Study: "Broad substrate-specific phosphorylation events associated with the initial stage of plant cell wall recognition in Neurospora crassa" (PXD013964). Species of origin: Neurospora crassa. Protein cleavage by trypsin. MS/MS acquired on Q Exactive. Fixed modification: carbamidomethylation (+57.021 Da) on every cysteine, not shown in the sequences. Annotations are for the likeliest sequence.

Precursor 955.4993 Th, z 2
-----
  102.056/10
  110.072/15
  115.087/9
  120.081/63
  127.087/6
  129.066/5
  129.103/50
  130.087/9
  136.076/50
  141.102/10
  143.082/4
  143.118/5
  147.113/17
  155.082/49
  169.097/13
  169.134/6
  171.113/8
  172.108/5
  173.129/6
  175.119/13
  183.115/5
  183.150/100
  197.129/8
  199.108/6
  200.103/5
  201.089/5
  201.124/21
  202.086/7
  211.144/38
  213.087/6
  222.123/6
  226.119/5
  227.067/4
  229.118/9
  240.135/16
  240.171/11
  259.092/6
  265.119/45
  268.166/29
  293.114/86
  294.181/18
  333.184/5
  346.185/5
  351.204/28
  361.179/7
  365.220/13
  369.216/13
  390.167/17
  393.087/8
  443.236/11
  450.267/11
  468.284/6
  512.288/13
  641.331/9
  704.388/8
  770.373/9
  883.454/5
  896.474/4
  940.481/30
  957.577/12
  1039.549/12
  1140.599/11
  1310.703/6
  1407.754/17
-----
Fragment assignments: y1 (147.11); y2 (294.18); y3 (365.22); y4 (512.29); y5 (641.33); y6 (770.37); y7 (883.45); y8 (940.48); y9 (1039.55); y10 (1140.60); y12 (1310.70); y13 (1407.75); y13++ (704.39); b2 (293.11); b3 (390.17); y1-H2O (129.10); y1-NH3 (130.09); a2 (265.12); internal PG-CO (127.09); internal GL-CO (143.12); internal PG (155.08); internal GL (171.11); internal TV-CO (173.13); internal TV-H2O (183.12); internal PL-CO (183.15); internal TV (201.12); internal PL (211.14); internal EE (259.09); internal LPG (268.17); internal PGLT (369.22); internal PGLTV (468.28); imm(E) (102.06); imm(F) (120.08); imm(Y) (136.08)
Top candidate: YEPLPGLTVGLEEFAFK - 99%
Precursor mass error: -1.7 ppm | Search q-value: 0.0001 | Protein match: Cytochrome b-c1 complex subunit 2, mitochondrial (ucr-1, O60044) | Residues: 71-87 | Organism: Neurospora crassa | Precursor neutral mass: 1908.984 Da | Order taken from the database: Y1-E2, G6-L7